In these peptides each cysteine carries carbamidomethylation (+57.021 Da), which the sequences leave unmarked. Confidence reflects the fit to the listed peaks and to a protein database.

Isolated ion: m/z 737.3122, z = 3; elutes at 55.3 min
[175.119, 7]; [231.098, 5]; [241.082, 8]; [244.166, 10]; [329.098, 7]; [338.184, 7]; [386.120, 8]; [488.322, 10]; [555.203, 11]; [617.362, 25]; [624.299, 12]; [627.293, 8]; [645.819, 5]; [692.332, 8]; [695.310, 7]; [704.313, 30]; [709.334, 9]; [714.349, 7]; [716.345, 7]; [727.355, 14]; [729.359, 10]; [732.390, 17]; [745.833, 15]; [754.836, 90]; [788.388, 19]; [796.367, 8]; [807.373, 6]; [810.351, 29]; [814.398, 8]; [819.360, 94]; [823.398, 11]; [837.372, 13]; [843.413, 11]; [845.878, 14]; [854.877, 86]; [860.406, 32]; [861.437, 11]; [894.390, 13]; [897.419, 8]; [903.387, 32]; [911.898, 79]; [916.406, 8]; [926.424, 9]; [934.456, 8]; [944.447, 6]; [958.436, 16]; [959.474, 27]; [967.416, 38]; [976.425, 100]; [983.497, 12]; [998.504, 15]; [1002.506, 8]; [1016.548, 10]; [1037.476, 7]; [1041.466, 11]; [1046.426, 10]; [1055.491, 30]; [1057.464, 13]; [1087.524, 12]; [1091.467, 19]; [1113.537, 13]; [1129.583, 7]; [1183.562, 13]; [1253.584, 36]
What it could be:
1. EEENAETCRDDEDESLLR | near certain, 99%
Molecular formula: C85H136N26O41S; Calculated mass: 2208.9077 Da; Mass error: +3.2 ppm; Bonds covered: 12 of 17; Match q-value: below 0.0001; Source protein: Carbamoyl phosphate synthetase II (BN1205_030630, B9QN40); Protein's organism: Toxoplasma gondii; Order not shown by the fragments: R9-D11, S15-L17
Interpreted peaks: 175.119 is y1; 231.098 is a2; 241.082 is b2-H2O; 488.322 is y4; 555.203 is b5-H2O; 617.362 is y5; 624.299 is y10^2+; 695.310 is y11-H2O^2+; 704.313 is y11^2+; 732.390 is y6; 745.833 is y12-H2O^2+; 754.836 is y12^2+; 810.351 is y13-H2O^2+; 819.360 is y13^2+; 845.878 is y14-H2O^2+; 854.877 is y14^2+; 861.437 is y7; 903.387 is y15-NH3^2+; 911.898 is y15^2+; 967.416 is y16-H2O^2+; 976.425 is y16^2+

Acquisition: The study covers Homo sapiens and Toxoplasma gondii RH. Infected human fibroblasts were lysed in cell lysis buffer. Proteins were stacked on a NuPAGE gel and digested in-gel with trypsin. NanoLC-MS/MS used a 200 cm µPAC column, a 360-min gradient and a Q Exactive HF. The proteins were cleaved with trypsin. The data come from Q Exactive HF.